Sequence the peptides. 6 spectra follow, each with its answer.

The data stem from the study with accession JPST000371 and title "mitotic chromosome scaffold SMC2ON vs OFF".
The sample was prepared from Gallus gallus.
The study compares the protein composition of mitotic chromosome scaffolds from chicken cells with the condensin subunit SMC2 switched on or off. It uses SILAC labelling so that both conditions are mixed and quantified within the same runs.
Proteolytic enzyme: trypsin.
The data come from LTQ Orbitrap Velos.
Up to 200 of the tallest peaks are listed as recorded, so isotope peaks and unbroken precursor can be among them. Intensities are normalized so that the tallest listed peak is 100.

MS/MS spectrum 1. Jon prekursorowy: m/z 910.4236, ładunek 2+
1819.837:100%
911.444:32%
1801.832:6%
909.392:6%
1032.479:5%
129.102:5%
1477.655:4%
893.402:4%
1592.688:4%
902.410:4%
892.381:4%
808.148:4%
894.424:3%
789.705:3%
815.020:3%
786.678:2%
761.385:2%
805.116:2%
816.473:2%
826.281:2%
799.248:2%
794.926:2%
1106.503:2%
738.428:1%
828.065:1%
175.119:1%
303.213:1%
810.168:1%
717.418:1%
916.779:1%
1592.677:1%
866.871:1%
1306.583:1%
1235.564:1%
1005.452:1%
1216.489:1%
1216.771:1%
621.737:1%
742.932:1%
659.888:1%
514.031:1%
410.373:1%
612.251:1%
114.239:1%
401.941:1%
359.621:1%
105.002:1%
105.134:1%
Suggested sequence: VKDGNAETEDNQSEKR
Confidence in the match: 0.90
Chemical formula: C71H118N24O32
Intensity explained: 52%
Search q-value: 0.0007
Ion assignments:
175.12	y1
303.21	y2
761.39	y6
1005.45	y8
1106.50	y9
1235.56	y10
1306.58	y11
1477.66	y13
1592.68	y14
1819.84	precursor

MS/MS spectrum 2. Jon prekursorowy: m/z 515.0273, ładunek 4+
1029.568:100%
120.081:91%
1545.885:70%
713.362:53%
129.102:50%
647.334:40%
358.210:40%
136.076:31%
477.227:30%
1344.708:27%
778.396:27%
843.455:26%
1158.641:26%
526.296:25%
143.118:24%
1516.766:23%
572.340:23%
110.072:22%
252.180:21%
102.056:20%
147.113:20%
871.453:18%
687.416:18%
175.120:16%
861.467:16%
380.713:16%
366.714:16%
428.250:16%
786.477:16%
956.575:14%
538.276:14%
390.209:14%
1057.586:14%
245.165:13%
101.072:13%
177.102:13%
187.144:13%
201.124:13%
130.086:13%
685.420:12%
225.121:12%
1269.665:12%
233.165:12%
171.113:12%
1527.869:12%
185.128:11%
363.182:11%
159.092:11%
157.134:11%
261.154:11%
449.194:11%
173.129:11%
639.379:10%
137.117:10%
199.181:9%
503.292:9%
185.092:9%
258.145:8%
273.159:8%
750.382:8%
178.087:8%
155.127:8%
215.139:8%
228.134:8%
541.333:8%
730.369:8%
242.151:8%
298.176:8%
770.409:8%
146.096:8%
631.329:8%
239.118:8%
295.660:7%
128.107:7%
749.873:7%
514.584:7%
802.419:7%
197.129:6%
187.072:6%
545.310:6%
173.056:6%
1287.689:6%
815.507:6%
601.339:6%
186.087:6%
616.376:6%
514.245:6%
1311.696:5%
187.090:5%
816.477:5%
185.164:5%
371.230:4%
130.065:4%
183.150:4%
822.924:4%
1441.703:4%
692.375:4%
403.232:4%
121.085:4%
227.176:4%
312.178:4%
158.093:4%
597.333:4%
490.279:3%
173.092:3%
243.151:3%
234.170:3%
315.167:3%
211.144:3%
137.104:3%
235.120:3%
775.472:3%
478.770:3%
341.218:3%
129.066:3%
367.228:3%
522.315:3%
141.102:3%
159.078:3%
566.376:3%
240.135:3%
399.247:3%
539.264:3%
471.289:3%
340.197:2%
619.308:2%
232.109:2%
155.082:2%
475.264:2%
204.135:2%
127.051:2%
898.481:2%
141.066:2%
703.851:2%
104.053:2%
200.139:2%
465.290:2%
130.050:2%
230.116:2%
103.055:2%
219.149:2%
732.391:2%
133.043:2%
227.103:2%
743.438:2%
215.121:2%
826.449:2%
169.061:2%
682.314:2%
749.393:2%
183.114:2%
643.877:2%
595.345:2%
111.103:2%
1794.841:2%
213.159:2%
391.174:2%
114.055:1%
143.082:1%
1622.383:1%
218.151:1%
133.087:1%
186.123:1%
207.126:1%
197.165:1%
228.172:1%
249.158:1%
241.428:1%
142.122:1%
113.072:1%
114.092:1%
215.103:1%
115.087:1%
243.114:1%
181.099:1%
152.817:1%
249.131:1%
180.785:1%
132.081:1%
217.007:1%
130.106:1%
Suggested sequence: KELGLGDGEDDLKALIQSR
Confidence in the match: 0.99
Chemical formula: C87H149N25O32
Intensity explained: 17%
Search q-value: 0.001
Source protein: DnaJ homolog subfamily C member 9 (DNAJC9, E1C8S9)
Ion assignments:
175.12	y1
390.21	y3
503.29	y4
616.38	y5
687.42	y6
815.51	y7
522.32	y9²⁺
1158.64	y10
1287.69	y11
1344.71	y12
730.37	y13²⁺
1516.77	y14
258.15	b2
371.23	b3
428.25	b4
541.33	b5
770.41	b8
1441.70	b14
898.48	b17²⁺
158.09	y1-NH3
399.25	y7-H2O²⁺
1269.67	y11-H2O
749.87	y14-H2O²⁺
750.38	y14-NH3²⁺
240.14	b2-H2O
101.07	Imm-Q
102.06	Imm-E

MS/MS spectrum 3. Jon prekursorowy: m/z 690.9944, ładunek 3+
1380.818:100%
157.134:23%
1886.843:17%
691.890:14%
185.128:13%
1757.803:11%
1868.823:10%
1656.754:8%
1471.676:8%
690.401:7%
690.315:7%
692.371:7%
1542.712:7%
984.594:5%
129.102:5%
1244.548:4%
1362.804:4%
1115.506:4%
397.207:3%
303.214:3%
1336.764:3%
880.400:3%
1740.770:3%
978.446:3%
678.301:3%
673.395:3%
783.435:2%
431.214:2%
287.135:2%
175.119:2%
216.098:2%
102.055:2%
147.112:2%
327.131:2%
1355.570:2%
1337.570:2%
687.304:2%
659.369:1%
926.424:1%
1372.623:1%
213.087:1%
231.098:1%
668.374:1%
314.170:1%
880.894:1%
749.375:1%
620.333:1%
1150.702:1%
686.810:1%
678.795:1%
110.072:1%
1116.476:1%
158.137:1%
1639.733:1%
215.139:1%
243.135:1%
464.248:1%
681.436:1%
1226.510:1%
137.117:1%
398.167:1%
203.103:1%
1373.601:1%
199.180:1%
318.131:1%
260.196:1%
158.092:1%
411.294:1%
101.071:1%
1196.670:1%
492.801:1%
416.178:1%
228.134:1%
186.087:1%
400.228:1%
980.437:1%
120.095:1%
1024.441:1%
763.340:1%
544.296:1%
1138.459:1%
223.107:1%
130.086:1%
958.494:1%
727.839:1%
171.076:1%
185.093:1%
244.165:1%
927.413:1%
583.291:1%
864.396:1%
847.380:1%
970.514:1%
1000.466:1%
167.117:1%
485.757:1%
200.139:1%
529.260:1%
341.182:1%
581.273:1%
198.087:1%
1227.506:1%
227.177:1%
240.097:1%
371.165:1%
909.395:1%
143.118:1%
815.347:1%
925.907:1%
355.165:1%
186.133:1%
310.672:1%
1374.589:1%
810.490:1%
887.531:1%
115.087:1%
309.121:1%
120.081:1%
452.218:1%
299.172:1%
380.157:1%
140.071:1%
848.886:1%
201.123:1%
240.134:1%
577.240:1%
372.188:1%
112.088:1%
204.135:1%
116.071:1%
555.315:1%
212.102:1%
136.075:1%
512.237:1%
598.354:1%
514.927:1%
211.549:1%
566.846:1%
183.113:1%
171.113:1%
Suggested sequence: ALETNAVQEHNDETTDRK
Confidence in the match: 0.99
Chemical formula: C83H135N27O35
Intensity explained: 44%
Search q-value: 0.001
Source protein: Marker of proliferation Ki-67 (MKI67, A0A8V0XI12)
Ion assignments:
147.11	y1
303.21	y2
620.33	y5
310.67	y5²⁺
749.38	y6
978.45	y8
1115.51	y9
1244.55	y10
686.81	y11²⁺
1471.68	y12
1542.71	y13
1656.75	y14
1757.80	y15
1886.84	y16
1000.47	y17²⁺
185.13	b2
314.17	b3
529.26	b5
129.10	y1-H2O
130.09	y1-NH3
400.23	y3-H2O
847.38	y7-NH3
1355.57	y11-NH3
763.34	y13-NH3²⁺
1639.73	y14-NH3
1740.77	y15-NH3
1868.82	y16-H2O
167.12	b2-H2O
397.21	b4-H2O
512.24	b5-NH3
157.13	a2
143.12	int AV-CO
158.09	int NA-CO
171.11	int AV
185.09	int TT-H2O
186.09	int NA
198.09	int TN-H2O
200.14	int VQ-CO
203.10	int TT
213.09	int ET-H2O
215.14	int LE-CO
216.10	int TN
228.13	int VQ
231.10	int ET
243.14	int LE
287.14	int TNA
299.17	int AVQ
318.13	int TTD
416.18	int ETNA
101.07	Imm-Q
102.06	Imm-E
110.07	Imm-H
112.09	Imm-R-NH3
158.14	a2 iso1
186.13	b2 iso1

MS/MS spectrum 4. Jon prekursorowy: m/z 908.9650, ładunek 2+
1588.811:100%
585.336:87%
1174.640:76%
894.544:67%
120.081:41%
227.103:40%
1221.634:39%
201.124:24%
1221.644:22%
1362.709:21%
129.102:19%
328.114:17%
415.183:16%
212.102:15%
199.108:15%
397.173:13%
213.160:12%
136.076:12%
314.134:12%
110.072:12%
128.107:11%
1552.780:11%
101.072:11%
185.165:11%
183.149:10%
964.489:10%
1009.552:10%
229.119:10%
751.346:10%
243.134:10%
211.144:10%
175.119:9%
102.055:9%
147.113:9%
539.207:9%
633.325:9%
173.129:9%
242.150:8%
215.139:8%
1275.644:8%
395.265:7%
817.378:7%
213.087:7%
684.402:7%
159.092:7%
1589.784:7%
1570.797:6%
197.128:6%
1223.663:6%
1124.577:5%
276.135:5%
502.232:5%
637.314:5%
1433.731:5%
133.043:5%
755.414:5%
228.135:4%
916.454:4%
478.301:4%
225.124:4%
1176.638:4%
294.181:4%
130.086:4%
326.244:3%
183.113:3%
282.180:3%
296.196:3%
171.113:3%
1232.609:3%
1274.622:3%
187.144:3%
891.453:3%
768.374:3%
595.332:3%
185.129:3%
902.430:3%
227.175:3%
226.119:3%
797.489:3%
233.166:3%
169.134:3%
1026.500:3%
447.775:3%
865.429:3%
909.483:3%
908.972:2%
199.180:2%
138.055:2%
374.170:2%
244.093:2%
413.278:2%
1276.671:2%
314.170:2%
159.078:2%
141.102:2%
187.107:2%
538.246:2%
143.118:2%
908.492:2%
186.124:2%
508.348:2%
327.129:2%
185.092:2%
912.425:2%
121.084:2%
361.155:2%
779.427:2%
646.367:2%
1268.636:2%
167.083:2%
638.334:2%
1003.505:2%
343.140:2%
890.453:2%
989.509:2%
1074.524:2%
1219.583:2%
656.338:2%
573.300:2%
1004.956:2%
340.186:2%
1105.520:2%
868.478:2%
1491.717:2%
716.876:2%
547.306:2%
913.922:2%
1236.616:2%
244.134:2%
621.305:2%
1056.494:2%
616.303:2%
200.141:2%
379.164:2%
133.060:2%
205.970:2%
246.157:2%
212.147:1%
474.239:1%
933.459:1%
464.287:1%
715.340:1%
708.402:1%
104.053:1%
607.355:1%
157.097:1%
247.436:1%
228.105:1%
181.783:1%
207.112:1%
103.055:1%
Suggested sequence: EVPESTPIEEVEALFK
Confidence in the match: 0.90
Chemical formula: C82H129N17O29
Intensity explained: 32%
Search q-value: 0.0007
Source protein: La ribonucleoprotein 4B (LARP4B, A0A8V0XS45)
Ion assignments:
147.11	y1
294.18	y2
478.30	y4
964.49	y8
1174.64	y10
638.33	y11²⁺
1362.71	y12
1588.81	y14
229.12	b2
129.10	y1-H2O
130.09	y1-NH3
474.24	y8-NH3²⁺
1570.80	y14-H2O
102.06	a1
201.12	a2
314.13	int PES
314.17	int EAL
340.19	int PIE
415.18	int PEST
120.08	Imm-F
121.08	Imm-F iso1

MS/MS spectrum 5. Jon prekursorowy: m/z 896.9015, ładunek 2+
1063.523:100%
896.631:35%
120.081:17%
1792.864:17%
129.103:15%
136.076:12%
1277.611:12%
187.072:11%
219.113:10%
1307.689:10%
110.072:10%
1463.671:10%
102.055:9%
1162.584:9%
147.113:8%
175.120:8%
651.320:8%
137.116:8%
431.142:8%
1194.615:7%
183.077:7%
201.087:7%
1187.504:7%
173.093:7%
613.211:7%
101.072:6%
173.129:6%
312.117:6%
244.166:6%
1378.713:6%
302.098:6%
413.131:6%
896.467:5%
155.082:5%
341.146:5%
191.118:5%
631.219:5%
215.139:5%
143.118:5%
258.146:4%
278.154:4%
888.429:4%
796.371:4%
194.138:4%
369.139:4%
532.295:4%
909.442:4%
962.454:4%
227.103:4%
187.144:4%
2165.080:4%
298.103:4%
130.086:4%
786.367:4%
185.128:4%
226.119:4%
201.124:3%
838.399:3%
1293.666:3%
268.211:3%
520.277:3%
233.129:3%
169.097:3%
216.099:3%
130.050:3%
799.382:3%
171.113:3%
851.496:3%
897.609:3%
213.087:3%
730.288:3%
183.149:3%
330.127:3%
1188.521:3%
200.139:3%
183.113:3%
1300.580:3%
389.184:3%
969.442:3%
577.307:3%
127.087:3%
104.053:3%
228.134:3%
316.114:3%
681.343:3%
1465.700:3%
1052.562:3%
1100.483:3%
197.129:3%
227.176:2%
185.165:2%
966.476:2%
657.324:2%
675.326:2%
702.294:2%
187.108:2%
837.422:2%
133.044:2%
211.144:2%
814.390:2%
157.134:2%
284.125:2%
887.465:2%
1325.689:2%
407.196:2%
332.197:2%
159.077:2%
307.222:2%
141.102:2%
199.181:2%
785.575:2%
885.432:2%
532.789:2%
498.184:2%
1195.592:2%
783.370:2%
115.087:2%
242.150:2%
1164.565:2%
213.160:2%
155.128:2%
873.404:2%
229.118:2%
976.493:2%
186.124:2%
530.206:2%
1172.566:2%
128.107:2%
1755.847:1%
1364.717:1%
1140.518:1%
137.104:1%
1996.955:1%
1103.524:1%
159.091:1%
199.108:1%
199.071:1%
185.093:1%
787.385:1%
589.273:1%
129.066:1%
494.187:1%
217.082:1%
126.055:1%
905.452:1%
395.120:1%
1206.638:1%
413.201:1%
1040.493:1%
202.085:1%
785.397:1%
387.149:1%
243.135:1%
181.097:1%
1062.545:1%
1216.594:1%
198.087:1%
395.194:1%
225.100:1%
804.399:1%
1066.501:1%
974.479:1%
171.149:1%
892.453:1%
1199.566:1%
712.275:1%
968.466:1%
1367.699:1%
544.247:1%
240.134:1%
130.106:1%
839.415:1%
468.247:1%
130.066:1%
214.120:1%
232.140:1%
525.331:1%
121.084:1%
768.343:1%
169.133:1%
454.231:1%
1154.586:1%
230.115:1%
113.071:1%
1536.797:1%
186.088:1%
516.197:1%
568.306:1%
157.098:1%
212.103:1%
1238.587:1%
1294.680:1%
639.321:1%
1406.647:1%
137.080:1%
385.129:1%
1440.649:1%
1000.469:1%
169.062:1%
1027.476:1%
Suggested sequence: EAEGEDVPESVMLEMK
Confidence in the match: 0.99
Chemical formula: C74H121N17O30S2
Intensity explained: 36%
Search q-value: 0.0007
Source protein: Nuclear calmodulin-binding protein (URP, Q9YHD2)
Ion assignments:
147.11	y1
278.15	y2
407.20	y3
520.28	y4
651.32	y5
837.42	y7
1063.52	y9
1162.58	y10
1277.61	y11
1406.65	y12
1463.67	y13
201.09	b2
330.13	b3
387.15	b4
516.20	b5
631.22	b6
730.29	b7
129.10	y1-H2O
130.09	y1-NH3
389.18	y3-H2O
183.08	b2-H2O
312.12	b3-H2O
369.14	b4-H2O
498.18	b5-H2O
613.21	b6-H2O
712.28	b7-H2O
102.06	a1
173.09	a2
702.29	a7
298.10	int EGE-H2O
302.10	int GED
316.11	int EGE
413.20	int VPES
431.14	int EGED
544.25	int PESVM
657.32	int PESVML
104.05	Imm-M

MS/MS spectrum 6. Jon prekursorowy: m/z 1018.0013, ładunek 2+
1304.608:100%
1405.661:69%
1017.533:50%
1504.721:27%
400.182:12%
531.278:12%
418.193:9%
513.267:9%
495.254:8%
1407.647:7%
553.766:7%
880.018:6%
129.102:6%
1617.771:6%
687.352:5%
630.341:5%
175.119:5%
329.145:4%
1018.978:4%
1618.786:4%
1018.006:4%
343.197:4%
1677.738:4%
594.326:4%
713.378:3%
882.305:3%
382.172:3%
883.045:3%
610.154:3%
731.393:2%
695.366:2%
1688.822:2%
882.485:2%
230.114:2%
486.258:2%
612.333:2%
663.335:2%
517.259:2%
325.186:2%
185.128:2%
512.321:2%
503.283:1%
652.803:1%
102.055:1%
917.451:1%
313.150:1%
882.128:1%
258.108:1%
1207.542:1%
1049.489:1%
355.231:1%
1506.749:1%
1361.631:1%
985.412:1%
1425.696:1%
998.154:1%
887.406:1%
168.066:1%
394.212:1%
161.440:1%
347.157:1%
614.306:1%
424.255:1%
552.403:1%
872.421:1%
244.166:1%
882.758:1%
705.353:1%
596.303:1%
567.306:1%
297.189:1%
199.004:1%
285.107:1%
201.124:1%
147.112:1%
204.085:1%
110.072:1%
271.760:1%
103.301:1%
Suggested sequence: STSAALVTPSAEEQSSTVNR
Confidence in the match: 0.90
Chemical formula: C82H139N25O35
Intensity explained: 64%
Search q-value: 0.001
Ion assignments:
175.12	y1
663.34	y6
1049.49	y9
1207.54	y11
1304.61	y12
652.80	y12²⁺
1405.66	y13
1504.72	y14
1688.82	y16
347.16	b4
418.19	b5
531.28	b6
630.34	b7
731.39	b8
258.11	b3-H2O
329.15	b4-H2O
400.18	b5-H2O
513.27	b6-H2O
612.33	b7-H2O
713.38	b8-H2O
503.28	a6
1018.01	precursor²⁺
185.13	int AL
201.12	int VT
230.11	int SAA
343.20	int SAAL
355.23	int AALV
102.06	Imm-E